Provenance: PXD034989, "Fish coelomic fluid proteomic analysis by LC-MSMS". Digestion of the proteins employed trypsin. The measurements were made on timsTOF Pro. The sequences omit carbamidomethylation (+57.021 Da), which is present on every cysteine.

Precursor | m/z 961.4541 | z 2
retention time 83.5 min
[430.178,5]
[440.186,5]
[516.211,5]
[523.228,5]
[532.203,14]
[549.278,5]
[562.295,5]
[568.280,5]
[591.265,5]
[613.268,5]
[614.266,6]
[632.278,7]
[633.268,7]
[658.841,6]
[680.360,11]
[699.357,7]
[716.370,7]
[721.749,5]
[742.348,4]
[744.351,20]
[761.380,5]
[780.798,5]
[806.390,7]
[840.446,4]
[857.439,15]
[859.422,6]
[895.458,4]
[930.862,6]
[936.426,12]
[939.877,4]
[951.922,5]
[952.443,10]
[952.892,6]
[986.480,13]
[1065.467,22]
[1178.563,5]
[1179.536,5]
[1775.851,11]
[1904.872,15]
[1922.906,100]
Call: M(ox)GPTEVLIEMQDWTGAK
Match probability: 0.90
Chemical formula: C83H132N20O28S2
Mass error: -1.3 ppm
Explained intensity: 33%
Bonds covered: 6 of 16
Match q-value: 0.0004
From protein: Fibrinogen beta chain (fgb, A0A8C9XMH8)
Location: 336-352
Precursor neutral mass: 1920.894 Da
Annotation: 532.203 = b5 | 562.295 = y5 | 613.268 = b6-18 | 680.360 = b7-64 | 744.351 = b7 | 857.439 = b8 | 859.422 = y15^2 | 936.426 = y8 | 952.443 = parent-18^2 | 986.480 = b9 | 1065.467 = y9